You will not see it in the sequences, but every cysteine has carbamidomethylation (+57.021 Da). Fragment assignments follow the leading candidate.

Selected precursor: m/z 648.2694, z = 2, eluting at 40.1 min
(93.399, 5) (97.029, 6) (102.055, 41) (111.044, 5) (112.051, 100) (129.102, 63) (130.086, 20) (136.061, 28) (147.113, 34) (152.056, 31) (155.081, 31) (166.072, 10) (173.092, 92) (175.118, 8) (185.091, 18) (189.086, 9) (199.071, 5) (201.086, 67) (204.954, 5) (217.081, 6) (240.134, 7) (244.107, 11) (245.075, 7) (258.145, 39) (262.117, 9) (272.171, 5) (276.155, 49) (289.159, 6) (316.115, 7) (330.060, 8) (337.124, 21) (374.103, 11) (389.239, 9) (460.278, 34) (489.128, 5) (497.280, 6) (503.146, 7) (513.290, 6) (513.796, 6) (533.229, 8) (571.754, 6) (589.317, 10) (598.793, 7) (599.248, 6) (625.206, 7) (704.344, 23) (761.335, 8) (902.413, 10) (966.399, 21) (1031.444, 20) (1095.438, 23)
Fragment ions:
imm(E)	102.055
y1-H2O	129.102
y1-NH3	130.086
y1	147.113
a2	173.092
b2	201.086
ED-CO internal	217.081
ED internal	245.075
y2-H2O	258.145
y2	276.155
DEA internal	316.115
y3	389.239
y4	460.278
y5	589.317
y6	704.344
y8-CH4SO	902.413
y8	966.399
y9-CH4SO	1031.444
Proposed peptides:
1) AEEDM[Oxidation]DEALEK [0.50]
2) AEEDM[Oxidation]DEAIEK [0.50]
These differ only by I and L, which have the same mass.

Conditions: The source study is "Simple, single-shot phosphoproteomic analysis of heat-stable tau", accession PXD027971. The study covers Macaca mulatta and Rattus norvegicus. The sample: material: dorsolateral prefrontal cortex; time: 15.5 years of age; age group: young; extract: heat-stable fraction, TiO2 phosphopeptide enrichment. Proteolysis: trypsin. Instrument | Q Exactive.